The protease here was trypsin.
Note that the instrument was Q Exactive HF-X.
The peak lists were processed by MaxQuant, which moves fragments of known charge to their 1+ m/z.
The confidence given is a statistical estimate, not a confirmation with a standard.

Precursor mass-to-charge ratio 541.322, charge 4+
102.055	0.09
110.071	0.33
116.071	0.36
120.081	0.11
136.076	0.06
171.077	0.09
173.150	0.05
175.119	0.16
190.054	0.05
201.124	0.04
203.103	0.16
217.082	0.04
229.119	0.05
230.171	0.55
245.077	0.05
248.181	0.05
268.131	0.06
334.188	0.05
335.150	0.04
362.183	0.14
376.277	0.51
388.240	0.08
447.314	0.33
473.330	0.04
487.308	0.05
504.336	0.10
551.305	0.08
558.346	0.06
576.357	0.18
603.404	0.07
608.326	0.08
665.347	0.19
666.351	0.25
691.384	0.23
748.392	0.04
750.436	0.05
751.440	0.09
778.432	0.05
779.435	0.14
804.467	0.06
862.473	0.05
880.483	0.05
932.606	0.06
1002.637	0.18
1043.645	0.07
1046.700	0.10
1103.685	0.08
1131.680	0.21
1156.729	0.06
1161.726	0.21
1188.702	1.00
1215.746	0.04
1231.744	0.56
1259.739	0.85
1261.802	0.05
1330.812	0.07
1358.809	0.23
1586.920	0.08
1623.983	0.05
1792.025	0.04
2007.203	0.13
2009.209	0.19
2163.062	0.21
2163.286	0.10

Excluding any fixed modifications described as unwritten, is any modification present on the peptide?
Yes, the peptide is modified: a TMT 6/10/11-plex tag on the N-terminus, a TMT 6/10/11-plex tag on K3 and a TMT 6/10/11-plex tag on K15.

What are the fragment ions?
1188.702 (b(8)), 1259.739 (b(9)), 1231.744 (a(9)), 230.171 (whole tag), 376.277 (y(1)), 447.314 (y(2)), 691.384 (y(4)), 1358.809 (b(10)), 1131.680 (b(7)), 1002.637 (b(6)), 576.357 (y(3)), 102.055 (imm E), 1103.685 (a(7)), 1586.920 (b(12)), 1330.812 (a(10)), 804.467 (y(5)), 558.346 (y(3)-H2O)

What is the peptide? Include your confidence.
{"[+229.1629]-VSK[+229.1629]TGAEGAVLDEAK[+229.1629]": "very strong"}

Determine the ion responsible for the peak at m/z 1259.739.
m/z 1259.739 is due to b(9), that is, the first 9 residues (VSKTGAEGA), charge 1+.

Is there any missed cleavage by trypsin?
Missed after K3; count 1.

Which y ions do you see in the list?
y1, y2, y3, y4 and y5.